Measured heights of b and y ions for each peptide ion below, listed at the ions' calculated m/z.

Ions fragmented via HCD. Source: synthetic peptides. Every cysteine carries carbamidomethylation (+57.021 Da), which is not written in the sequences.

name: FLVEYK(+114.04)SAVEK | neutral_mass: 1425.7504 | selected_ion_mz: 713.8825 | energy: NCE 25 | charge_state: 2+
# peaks
1067.537,999 y8
261.160,949 b2
583.806,829 y9++
1166.605,799 y9
938.494,599 y7
533.293,300 y5
775.431,300 y6
360.228,260 b3
640.348,160 y10++
489.271,150 b4
276.155,130 y2
147.113,120 y1
894.472,120 b6
375.224,90 y3
1151.609,90 b9
446.261,80 y4
469.751,80 y7++
534.272,70 y8++
1280.652,60 b10
526.774,50 b8++
652.334,50 b5
1052.541,50 b8
1279.689,30 y10
981.504,20 b7
//

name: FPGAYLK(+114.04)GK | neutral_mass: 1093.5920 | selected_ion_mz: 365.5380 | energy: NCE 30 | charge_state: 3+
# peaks
446.272,999 y3
204.134,609 y2
373.187,270 b4
793.457,250 y6
559.356,200 y4
536.250,180 b5
474.269,170 y8++
147.113,150 y1
302.150,150 b3
850.478,130 y7
722.420,90 y5
245.128,80 b2
649.334,40 b6
361.713,10 y5++
//

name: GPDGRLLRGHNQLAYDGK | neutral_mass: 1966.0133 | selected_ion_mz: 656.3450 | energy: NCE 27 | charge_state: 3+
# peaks
882.450,999 b16++
204.134,777 y2
651.345,222 b12++
743.405,222 b14++
910.961,222 b17++
824.937,111 b15++
//

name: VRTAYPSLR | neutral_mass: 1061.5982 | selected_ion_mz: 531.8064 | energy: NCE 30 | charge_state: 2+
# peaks
807.436,999 y7
175.119,859 y1
591.325,539 b5
472.288,460 y4
888.494,450 b8
775.410,390 b7
706.388,340 y6
256.177,260 b2
635.351,200 y5
482.272,170 y8++
288.203,50 y2
344.692,40 b6++
357.224,40 b3
//

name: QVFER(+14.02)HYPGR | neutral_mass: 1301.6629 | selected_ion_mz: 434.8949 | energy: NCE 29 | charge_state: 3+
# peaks
538.275,999 y8++
329.193,599 y3
464.741,200 y7++
492.257,160 y4
587.809,160 y9++
400.220,120 y6++
175.119,100 y1
629.315,90 y5
165.100,50 y3++
315.161,50 y5++
232.140,30 y2
246.632,30 y4++
228.134,20 b2
564.783,20 b9++
811.421,20 b6
//

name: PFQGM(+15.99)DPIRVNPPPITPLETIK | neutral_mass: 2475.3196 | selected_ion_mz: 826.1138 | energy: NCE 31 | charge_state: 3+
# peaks
603.371,999 y5
893.035,969 y16++
636.314,809 b11++
1108.661,719 y10
1052.577,709 y19++
245.128,659 b2
554.834,519 y10++
1205.714,509 y11
1011.608,500 y9
1271.620,470 b11
373.187,440 b3
700.424,400 y6
1116.606,390 y20++
692.271,360 b6
684.840,320 b12++
888.959,300 b16++
147.113,240 y1
361.245,210 y3
529.758,210 b9++
506.308,200 y9++
950.549,190 y17++
733.366,170 b13++
801.472,170 y7
1109.072,170 b20++
1190.141,170 y21++
260.197,150 y2
579.292,150 b10++
1024.066,120 y18++
787.967,110 y14++
430.208,70 b4
490.287,70 y4
577.244,70 b5
838.435,70 b15++
781.893,60 b14++
1058.548,60 b19++
1157.577,50 b10
789.324,40 b7
914.556,40 y8
1319.757,40 y12
902.408,30 b8
1368.673,30 b12
1465.726,30 b13
1776.910,30 b16
//

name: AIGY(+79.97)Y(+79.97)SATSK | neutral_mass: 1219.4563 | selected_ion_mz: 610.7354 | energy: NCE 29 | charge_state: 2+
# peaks
1036.342,999 y8
518.675,909 y8++
575.217,210 y9++
185.128,170 b2
736.291,110 y6
979.321,90 y7
234.145,60 y2
335.193,60 y3
493.262,50 y5
242.150,40 b3
406.230,40 y4
147.113,30 y1
485.180,20 b4
490.164,20 y7++
//

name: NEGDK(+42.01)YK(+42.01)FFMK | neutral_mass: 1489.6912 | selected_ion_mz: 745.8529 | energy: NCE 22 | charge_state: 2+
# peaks
1247.613,999 y9
244.093,519 b2
905.459,480 y6
742.396,420 y5
572.290,370 y4
624.310,280 y9++
425.222,260 y3
688.831,230 y10++
1075.564,200 y7
278.153,190 y2
147.113,170 y1
1190.591,140 y8
586.247,130 b5
416.141,120 b4
919.416,120 b7
749.310,110 b6
1213.552,90 b9
1344.593,90 b10
1066.484,80 b8
538.286,60 y7++
301.114,50 b3
595.799,30 y8++
//

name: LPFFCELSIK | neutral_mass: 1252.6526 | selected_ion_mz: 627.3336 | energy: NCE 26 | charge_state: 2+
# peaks
570.792,999 y9++
1043.523,230 y8
896.455,150 y7
749.386,130 y6
211.144,110 b2
522.265,90 y8++
1140.576,90 y9
147.113,40 y1
358.213,40 b3
589.356,30 y5
260.197,20 y2
347.229,20 y3
460.313,20 y4
505.281,20 b4
794.354,20 b6
907.438,20 b7
994.470,20 b8
//

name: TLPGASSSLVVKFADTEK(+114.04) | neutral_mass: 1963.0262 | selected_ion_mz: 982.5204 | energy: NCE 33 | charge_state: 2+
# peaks
875.455,999 y16++
261.156,719 y1
952.473,529 y7
1051.542,410 y8
798.417,300 y14++
1150.610,290 y9
491.246,240 y3
824.378,220 y6
1263.694,160 y10
390.198,150 y2
215.139,140 b2
1524.790,140 y13
606.273,130 y4
677.310,130 y5
1437.758,130 y12
1749.902,130 y16
1350.726,120 y11
1652.849,100 y15
440.250,40 b5
826.928,40 y15++
913.499,40 b10
814.430,30 b9
//